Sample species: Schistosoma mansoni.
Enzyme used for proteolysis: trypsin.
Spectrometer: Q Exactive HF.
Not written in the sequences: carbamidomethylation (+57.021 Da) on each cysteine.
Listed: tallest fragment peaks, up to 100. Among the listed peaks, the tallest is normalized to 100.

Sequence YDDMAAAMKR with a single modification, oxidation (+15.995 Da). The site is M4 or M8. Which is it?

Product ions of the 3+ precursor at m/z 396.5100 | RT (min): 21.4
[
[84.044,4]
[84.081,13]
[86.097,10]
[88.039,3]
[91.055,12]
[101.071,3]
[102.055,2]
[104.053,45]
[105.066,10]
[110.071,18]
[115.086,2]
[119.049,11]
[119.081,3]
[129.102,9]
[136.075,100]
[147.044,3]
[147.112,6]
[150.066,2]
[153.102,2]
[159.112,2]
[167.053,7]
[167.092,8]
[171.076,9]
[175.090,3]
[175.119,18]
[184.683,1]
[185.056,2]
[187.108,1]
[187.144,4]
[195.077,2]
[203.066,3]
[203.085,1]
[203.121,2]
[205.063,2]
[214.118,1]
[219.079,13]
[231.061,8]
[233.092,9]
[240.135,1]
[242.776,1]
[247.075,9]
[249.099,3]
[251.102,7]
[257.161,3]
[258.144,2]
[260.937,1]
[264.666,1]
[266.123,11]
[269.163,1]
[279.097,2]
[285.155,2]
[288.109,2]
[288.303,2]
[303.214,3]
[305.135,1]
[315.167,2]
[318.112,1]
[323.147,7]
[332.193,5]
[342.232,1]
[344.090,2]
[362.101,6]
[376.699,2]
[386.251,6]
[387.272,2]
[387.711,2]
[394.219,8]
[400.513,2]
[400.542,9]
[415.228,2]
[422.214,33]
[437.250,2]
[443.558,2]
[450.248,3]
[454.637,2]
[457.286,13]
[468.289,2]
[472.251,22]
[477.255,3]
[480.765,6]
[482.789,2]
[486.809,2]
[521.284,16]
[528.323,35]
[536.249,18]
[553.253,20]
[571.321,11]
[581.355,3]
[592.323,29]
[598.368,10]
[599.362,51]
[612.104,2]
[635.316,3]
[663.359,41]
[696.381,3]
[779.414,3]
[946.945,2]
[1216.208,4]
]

Take y4 at 521.284, y5 at 592.323 and y6 at 663.359: this evidence fits M8 and not M4. The modified residue is M8: YDDMAAAM(+15.99)KR.

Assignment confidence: 99%
Identified fragments:
136.075,imm. Y
599.362,y6-CH4SO
104.053,imm. M
663.359,y6
528.323,y5-CH4SO
592.323,y5
175.119,y1
521.284,y4
457.286,y4-CH4SO
84.081,imm. K-NH3
251.102,a2
386.251,y3-CH4SO
362.101,int(DDM)
88.039,imm. D
303.214,y2
450.248,y3
279.097,b2
318.112,int(DMA)
214.118,int(AAA)